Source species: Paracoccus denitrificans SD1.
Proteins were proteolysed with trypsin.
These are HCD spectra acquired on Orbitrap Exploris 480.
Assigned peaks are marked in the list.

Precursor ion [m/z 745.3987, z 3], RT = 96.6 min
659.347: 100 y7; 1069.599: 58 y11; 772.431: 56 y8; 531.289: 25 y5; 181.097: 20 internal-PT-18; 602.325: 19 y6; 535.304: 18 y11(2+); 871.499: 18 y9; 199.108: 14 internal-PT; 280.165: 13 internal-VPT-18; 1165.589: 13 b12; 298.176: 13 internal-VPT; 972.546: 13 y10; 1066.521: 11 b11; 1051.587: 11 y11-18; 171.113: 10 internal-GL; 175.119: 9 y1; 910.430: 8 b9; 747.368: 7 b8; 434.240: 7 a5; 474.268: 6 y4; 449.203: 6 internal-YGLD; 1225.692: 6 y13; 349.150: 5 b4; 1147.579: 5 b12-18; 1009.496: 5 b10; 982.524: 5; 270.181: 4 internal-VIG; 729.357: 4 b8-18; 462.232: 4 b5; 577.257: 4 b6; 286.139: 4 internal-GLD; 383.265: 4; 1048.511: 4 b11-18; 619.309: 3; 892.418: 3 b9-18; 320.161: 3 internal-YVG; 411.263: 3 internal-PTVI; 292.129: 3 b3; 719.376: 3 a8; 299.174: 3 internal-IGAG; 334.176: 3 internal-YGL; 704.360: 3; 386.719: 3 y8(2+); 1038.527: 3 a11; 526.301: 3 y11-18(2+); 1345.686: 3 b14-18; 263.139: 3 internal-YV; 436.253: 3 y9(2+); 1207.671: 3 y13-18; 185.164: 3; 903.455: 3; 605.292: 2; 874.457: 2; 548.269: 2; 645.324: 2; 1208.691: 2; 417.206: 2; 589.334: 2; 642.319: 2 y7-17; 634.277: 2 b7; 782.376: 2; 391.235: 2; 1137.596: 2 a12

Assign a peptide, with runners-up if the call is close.
GAYGLDGLYVGVPTVIGAGGIER
Confidence: 0.99
Also possible: none

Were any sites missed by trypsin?
None were missed.

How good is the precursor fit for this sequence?
m/z calculated: 745.3987. Resulting error: 0.0 ppm.

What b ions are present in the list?
b3, b4, b5, b6, b7, b8, b9, b10, b11 and b12.

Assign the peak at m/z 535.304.
Ion: y11(2+). m/z: 535.304. Corresponds to the last 11 residues (PTVIGAGGIER), charge 2+.